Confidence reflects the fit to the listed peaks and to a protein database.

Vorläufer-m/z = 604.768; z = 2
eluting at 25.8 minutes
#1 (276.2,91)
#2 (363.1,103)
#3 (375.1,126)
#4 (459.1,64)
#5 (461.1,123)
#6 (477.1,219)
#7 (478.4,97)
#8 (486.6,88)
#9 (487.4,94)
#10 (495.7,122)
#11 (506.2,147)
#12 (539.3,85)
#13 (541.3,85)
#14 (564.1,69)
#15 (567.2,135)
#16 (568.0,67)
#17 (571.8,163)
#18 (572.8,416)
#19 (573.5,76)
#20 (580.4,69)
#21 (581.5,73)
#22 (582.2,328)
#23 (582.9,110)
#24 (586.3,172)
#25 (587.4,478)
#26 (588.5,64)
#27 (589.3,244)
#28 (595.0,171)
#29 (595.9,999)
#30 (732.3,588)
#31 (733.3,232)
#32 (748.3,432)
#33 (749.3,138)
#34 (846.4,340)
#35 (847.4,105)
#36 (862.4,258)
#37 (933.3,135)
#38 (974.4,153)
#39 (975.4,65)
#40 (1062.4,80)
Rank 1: M[+15.9949]SQNPEMVEK (prob. 98%)
Modified residues: oxidation on M1 | Calculated monoisotopic mass: 1207.5213 Da | Share of listed intensity explained: 45% | Backbone bonds with an ion: 7 of 9 | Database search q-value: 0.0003 | From protein: Peptide deformylase (def, A0A7V9Z562) | Species: Thermaerobacillus caldiproteolyticus | Measured neutral mass: 1207.521 Da
Peak assignments: 595.9 p-H2O++ | 732.3 y6 | 846.4 y7 | 733.3 y6 isotope | 477.1 b4 | 974.4 y8 | 506.2 y4 | 933.3 b8 | 375.1 y3 | 847.4 y7 isotope | 363.1 b3 | 276.2 y2 | 1062.4 b9 | 975.4 y8 isotope | 459.1 b4-H2O

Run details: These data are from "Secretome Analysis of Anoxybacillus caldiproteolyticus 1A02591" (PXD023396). Source organism: Thermaerobacillus caldiproteolyticus. Recorded for this sample: strain: 1A02591; material: culture supernatant (secretome); medium: casein medium (0.3% casein, 0.2% yeast extract, artificial seawater, pH 7.5); time: 12 h growth at 55°C; extract: TCA/acetone precipitated proteins, trypsin digest; genome: JAEILW000000000. Proteins were proteolysed with trypsin. MS instrument: LTQ Orbitrap Elite | fragmentation: CID. Fragment tolerance: 0.5 m/z.